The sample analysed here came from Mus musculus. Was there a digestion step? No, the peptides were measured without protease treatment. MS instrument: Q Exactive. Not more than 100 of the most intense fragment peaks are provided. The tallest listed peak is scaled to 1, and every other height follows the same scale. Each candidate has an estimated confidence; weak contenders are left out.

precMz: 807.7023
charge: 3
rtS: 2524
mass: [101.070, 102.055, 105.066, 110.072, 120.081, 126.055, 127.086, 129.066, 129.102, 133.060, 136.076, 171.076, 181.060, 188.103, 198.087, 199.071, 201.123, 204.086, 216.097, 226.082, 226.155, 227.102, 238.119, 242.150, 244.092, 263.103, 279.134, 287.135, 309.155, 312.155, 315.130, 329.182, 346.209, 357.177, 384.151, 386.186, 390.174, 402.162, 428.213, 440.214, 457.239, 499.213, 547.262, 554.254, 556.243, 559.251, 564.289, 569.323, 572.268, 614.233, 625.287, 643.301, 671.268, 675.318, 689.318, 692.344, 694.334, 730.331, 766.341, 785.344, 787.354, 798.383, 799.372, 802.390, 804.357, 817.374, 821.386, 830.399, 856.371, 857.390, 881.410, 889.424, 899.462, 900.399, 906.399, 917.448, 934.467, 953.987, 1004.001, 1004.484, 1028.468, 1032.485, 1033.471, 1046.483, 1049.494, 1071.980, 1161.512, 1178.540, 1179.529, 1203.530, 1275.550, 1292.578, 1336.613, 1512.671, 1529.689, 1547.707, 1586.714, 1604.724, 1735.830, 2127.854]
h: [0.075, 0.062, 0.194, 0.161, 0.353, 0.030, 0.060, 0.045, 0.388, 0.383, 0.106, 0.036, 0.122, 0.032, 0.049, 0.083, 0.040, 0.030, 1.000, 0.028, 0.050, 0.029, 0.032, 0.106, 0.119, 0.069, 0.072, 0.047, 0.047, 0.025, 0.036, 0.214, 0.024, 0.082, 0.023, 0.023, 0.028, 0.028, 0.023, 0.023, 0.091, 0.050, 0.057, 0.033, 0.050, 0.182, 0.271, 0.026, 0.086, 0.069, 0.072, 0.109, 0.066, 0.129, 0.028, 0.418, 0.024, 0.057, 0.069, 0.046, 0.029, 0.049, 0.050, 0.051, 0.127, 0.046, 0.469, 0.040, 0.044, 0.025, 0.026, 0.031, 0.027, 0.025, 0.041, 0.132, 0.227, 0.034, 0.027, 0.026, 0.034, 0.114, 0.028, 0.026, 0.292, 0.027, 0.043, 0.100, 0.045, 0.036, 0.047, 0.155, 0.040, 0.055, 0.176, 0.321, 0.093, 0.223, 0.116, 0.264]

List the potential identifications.
SQLQDASSGPGTNEDLEQRQFN
Confidence: very high

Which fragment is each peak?
m/z 133.060: y1+
m/z 564.289: y4+
m/z 692.344: y5+
m/z 821.386: y6+
m/z 934.467: y7+
m/z 1049.494: y8+
m/z 1178.540: y9+
m/z 1292.578: y10+
m/z 1547.707: y13+
m/z 1604.724: y14+
m/z 216.097: b2+
m/z 329.182: b3+
m/z 457.239: b4+
m/z 572.268: b5+
m/z 643.301: b6+
m/z 730.331: b7+
m/z 817.374: b8+
m/z 1028.468: b11+
m/z 263.103: y2-NH3+
m/z 390.174: y3-H2O+
m/z 547.262: y4-NH3+
m/z 675.318: y5-NH3+
m/z 804.357: y6-NH3+
m/z 917.448: y7-NH3+
m/z 1032.485: y8-NH3+
m/z 1161.512: y9-NH3+
m/z 1275.550: y10-NH3+
m/z 1529.689: y13-H2O+
m/z 1586.714: y14-H2O+
m/z 198.087: b2-H2O+
m/z 199.071: b2-NH3+
m/z 312.155: b3-NH3+
m/z 440.214: b4-NH3+
m/z 554.254: b5-H2O+
m/z 625.287: b6-H2O+
m/z 856.371: b9-H2O+
m/z 188.103: a2+
m/z 242.150: int. QL
m/z 244.092: int. QD
m/z 315.130: int. QDA
m/z 357.177: int. LQD
m/z 402.162: int. QDAS
m/z 428.213: int. LQDA
m/z 499.213: int. PGTNE
m/z 101.070: immonium Q
m/z 102.055: immonium E
m/z 120.081: immonium F

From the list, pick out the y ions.
y1, y4, y5, y6, y7, y8, y9, y10, y13 and y14.